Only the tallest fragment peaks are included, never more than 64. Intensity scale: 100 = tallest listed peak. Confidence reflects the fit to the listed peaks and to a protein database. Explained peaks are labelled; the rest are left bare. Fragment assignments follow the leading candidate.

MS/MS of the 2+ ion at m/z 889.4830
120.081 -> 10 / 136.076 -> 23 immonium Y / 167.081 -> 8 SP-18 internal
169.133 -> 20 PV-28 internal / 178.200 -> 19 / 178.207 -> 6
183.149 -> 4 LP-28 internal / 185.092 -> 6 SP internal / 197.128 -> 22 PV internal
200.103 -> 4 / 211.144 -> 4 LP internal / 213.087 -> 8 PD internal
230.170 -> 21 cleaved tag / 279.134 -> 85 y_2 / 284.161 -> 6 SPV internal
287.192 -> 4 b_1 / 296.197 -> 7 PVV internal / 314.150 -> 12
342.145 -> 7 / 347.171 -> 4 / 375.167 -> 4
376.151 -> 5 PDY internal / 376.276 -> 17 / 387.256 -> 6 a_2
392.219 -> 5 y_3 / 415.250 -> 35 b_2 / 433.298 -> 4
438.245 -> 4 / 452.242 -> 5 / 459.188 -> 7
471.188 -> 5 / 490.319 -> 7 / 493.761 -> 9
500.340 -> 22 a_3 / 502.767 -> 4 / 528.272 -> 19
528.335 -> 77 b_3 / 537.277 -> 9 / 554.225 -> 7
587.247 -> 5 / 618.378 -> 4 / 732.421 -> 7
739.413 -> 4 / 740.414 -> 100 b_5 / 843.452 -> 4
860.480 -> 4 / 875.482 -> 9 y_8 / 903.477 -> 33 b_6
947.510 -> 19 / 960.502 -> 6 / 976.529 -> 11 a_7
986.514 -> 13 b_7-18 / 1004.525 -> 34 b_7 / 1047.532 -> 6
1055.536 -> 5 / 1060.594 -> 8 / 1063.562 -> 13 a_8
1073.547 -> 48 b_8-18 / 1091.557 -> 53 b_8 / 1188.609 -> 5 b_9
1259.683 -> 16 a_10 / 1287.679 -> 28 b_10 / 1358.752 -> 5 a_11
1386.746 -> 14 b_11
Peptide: [TMT6plex]-GQLPDYTSPVVLPY
Posterior probability: 0.99
Modifications: a TMT 6/10/11-plex tag on the N-terminus
Molecular formula: C81[13C]4H129N16[15N]O24
Calculated mass: 1776.9501 Da
Mass error: +0.8 ppm
Bond coverage: 11 of 13
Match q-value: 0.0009
From protein: Developmentally-regulated GTP-binding protein 1 (Drg1, P32233)
Position in protein: 300-313
Taxon: Mus musculus
Observed mass: 1776.951 Da

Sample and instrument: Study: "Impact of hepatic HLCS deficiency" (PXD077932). The biological source of the sample is Mus musculus. Recorded for this sample: run type: fraction series; material: liver; genotype: Hlcs floxed; time: 24 h fasted; tmt mix: eGFP-injected control and iCre-injected Hlcs liver knockout; fraction: 3. The proteins underwent trypsin digestion. The peptide ions were fragmented by HCD; the mass spectrometer was Orbitrap Fusion Lumos.